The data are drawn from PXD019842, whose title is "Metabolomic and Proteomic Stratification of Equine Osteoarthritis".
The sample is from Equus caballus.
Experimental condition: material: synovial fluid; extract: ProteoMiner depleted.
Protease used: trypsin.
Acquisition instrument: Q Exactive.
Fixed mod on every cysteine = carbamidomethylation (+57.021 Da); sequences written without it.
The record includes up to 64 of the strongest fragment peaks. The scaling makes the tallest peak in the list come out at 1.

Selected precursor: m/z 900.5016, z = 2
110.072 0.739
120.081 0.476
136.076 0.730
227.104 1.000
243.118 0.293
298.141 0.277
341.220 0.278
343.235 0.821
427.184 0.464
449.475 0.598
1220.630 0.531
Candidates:
1. PEAELSPASVYSLLPVK - 80%
Precursor neutral mass: 1798.989 Da
Interpreted peaks: 343.235 = y3 | 227.104 = b2 | 298.141 = b3 | 427.184 = b4 | 136.076 = imm. Y